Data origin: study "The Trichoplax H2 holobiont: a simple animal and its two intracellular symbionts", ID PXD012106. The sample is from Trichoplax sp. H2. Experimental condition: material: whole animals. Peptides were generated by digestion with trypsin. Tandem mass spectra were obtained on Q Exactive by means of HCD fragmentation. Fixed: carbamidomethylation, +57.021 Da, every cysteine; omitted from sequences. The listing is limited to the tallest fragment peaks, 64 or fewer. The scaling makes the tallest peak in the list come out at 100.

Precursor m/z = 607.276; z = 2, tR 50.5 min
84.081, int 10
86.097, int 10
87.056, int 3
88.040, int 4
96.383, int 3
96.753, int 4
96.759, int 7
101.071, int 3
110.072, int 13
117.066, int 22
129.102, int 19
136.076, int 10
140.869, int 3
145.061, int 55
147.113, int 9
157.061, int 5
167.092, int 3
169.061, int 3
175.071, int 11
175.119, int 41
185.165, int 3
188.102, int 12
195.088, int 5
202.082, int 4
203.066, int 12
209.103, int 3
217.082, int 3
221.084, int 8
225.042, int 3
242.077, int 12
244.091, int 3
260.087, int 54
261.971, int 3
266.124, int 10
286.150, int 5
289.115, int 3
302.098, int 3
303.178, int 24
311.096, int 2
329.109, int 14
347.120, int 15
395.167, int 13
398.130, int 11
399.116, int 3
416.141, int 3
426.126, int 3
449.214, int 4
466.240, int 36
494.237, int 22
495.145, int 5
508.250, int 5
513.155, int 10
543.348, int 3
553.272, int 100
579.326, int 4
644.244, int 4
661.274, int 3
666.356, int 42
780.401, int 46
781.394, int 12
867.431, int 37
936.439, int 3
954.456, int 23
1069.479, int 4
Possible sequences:
- SGDSSNLSYQR (prob. 0.99)
Modifications: none | Elemental formula: C48H76N16O21 | Calculated mass: 1212.5371 Da | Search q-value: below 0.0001 | Measured neutral mass: 1212.537 Da
Labelled peaks:
84.081, int 10 <?>
86.097, int 10 <imm. L/I>
87.056, int 3 <imm. N>
88.040, int 4 <imm. D>
96.383, int 3 <?>
96.753, int 4 <?>
96.759, int 7 <?>
101.071, int 3 <imm. Q>
110.072, int 13 <?>
117.066, int 22 <a2>
129.102, int 19 <?>
136.076, int 10 <imm. Y>
140.869, int 3 <?>
145.061, int 55 <b2>
147.113, int 9 <?>
157.061, int 5 <int SS-H2O>
167.092, int 3 <?>
169.061, int 3 <?>
175.071, int 11 <int SS>
175.119, int 41 <y1>
185.165, int 3 <?>
188.102, int 12 <?>
195.088, int 5 <?>
202.082, int 4 <int SN>
203.066, int 12 <int DS>
209.103, int 3 <?>
217.082, int 3 <?>
221.084, int 8 <?>
225.042, int 3 <?>
242.077, int 12 <b3-H2O>
244.091, int 3 <?>
260.087, int 54 <b3>
261.971, int 3 <?>
266.124, int 10 <?>
286.150, int 5 <y2-NH3>
289.115, int 3 <int SSN>
302.098, int 3 <?>
303.178, int 24 <y2>
311.096, int 2 <?>
329.109, int 14 <b4-H2O>
347.120, int 15 <b4>
395.167, int 13 <?>
398.130, int 11 <?>
399.116, int 3 <?>
416.141, int 3 <b5-H2O>
426.126, int 3 <?>
449.214, int 4 <y3-NH3>
466.240, int 36 <y3>
494.237, int 22 <?>
495.145, int 5 <?>
508.250, int 5 <?>
513.155, int 10 <?>
543.348, int 3 <?>
553.272, int 100 <y4>
579.326, int 4 <?>
644.244, int 4 <?>
661.274, int 3 <b7>
666.356, int 42 <y5>
780.401, int 46 <y6>
781.394, int 12 <?>
867.431, int 37 <y7>
936.439, int 3 <?>
954.456, int 23 <y8>
1069.479, int 4 <?>